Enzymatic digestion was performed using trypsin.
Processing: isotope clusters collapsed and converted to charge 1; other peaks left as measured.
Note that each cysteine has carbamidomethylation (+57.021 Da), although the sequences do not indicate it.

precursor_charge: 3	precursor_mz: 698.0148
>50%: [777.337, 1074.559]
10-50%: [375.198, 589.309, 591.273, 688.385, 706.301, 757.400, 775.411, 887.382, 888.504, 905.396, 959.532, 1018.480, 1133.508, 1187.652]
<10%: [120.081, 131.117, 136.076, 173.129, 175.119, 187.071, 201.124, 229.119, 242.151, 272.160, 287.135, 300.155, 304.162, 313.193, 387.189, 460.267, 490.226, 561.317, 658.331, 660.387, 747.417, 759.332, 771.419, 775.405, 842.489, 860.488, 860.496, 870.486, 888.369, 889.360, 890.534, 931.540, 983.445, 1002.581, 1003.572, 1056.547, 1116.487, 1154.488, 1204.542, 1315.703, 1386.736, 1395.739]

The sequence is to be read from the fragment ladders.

Precursor: m/z 698.0148; charge: 3+; neutral mass: 2091.023 Da.

Start at 19.018 (water plus a proton) and follow the y series from the C-terminus:
y1 175.119: +156.101 = R
y2 304.162: +129.043 = E
y3 375.198: +71.036 = A
y4 490.226: +115.028 = D
y5 591.273: +101.047 = T
y6 706.301: +115.028 = D
y7 777.337: +71.036 = A
y8 905.396: +128.059 = Q
y9 1018.480: +113.084 = L/I
y10 1133.508: +115.028 = D
y11 1204.542: +71.034 = A
From the last y ion up to MH+: 887.49 = a stretch that the mass alone does not identify

b series, reading in from the N-terminus, initial value a proton (1.007):
b 460.267: +459.260 = a stretch that the mass alone does not identify
b 589.309: +129.042 = E
b 688.385: +99.076 = V
b 775.411: +87.026 = S
b 959.532: +184.121 = tentatively A + L/I, order unknown
b 1074.559: +115.027 = D
b 1187.652: +113.093 = L/I
b 1315.703: +128.051 = Q
b 1386.736: +71.033 = A

Joining the ladders at b 775.411 and y 1204.542: 113.08 = L/I

Sequence with mass gaps: [gap 459.260]EVSLADLQADTDAER. Each L may be isoleucine.

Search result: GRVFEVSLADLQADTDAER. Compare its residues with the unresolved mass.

- GRVF: calculated 459.259, observed 459.260
Whole peptide: calculated 2091.023 Da, measured 2091.023.

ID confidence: 0.99
Labelled peaks:
  1074.559 b10
  777.337 y7
  905.396 y8
  706.301 y6
  775.411 b7
  757.400 b7-H2O
  591.273 y5
  1133.508 y10
  688.385 b6
  959.532 b9
  1187.652 b11
  375.198 y3
  887.382 y8-H2O
  1018.480 y9
  589.309 b5
  888.369 y8-NH3
  1204.542 y11
  201.124 internal SL
  490.226 y4
  175.119 y1
  931.540 a9
  300.155 internal LAD
  1116.487 y10-NH3
  870.486 b8-H2O
  242.151 internal LQ
  387.189 internal SLAD
  660.387 a6
  173.129 internal SL-CO
  747.417 a7
  1056.547 b10-H2O
  1315.703 b12
  460.267 b4
  229.119 internal EV
  759.332 y7-H2O
  272.160 internal SLA
  1386.736 b13
  304.162 y2
  287.135 y2-NH3
  187.071 internal AD
  120.081 imm. F
  561.317 a5